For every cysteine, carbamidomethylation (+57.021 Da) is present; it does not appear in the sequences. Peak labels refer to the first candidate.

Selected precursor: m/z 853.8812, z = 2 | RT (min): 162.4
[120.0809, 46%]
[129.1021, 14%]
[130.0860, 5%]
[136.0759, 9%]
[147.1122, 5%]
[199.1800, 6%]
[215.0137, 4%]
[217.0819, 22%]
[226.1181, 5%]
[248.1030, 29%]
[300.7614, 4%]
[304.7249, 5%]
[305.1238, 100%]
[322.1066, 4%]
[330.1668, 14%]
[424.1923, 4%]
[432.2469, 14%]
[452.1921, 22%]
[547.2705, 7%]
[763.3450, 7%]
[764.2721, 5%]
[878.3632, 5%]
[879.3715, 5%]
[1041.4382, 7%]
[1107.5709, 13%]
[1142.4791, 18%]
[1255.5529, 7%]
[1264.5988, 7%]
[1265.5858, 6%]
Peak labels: y1 = 147.1122; y4 = 432.2469; y5 = 547.2705; y7 = 763.3450; y8 = 878.3632; y9 = 1041.4382; y10 = 1142.4791; y11 = 1255.5529; b2 = 248.1030; b3 = 305.1238; b4 = 452.1921; y1-H2O = 129.1021; y1-NH3 = 130.0860; SE internal = 217.0819; Imm-F = 120.0809; Imm-Y = 136.0759
Best candidate: [+43.0058]-GFGFITYDSEDAVDK
Certainty: probable, 90%
Not ruled out: none
PTMs: carbamylation on the N-terminus
Formula: C76H107N17O28
Calculated mass: 1705.7471 Da
Precursor mass error: +0.4 ppm
Bond coverage: 10 of 14
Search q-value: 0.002
Measured neutral mass: 1705.748 Da
Residues whose order the peaks leave open: G1-F2, S9-E10, A12-D14

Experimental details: Digestion enzyme: trypsin. The experiment used Q Exactive as its mass spectrometer.